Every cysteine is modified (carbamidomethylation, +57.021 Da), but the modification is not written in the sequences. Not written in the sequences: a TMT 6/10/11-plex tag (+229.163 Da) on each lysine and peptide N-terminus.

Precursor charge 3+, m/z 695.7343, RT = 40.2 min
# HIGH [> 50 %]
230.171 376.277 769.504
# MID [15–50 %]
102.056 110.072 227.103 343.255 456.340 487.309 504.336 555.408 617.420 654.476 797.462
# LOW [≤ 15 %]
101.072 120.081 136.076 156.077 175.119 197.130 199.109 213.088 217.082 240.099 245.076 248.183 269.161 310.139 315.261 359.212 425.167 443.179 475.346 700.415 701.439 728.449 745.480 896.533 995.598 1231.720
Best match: LLVVDPETDEQLQK
Probability correct: 99%
Molecular formula: C87[13C]8H159N19[15N]2O30
Precursor mass error: +1.9 ppm
Intensity explained: 75%
Cleavages seen: 10 of 13
Source protein: Na(+)/H(+) exchange regulatory cofactor NHE-RF1 (NHERF1, O14745)
Organism: Homo sapiens
Order taken from the database: P6-E7, T8-E10
Fragment annotation:
- 376.28: y1
- 504.34: y2
- 617.42: y3
- 745.48: y4
- 343.26: b1
- 456.34: b2
- 555.41: b3
- 654.48: b4
- 769.50: b5
- 995.60: b7
- 487.31: y2-NH3
- 728.45: y4-NH3
- 315.26: a1
- 199.11: int PE-CO
- 213.09: int DP
- 217.08: int TD
- 227.10: int PE
- 245.08: int DE
- 443.18: int DPET
- 101.07: imm(Q)
- 102.06: imm(E)
- 230.17: intact tag

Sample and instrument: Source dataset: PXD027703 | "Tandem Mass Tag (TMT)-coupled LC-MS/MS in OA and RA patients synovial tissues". The sample analysed here came from Homo sapiens. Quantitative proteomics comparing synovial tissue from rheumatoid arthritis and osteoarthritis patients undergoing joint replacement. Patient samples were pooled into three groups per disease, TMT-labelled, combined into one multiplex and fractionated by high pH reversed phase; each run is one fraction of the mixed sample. Recorded for this sample: run type: fraction series; material: synovial tissue; mixed groups: rheumatoid arthritis pools and osteoarthritis pools; extract: high pH reversed-phase peptide fraction. Enzymatic digestion was performed using trypsin. These are HCD spectra acquired on Q Exactive.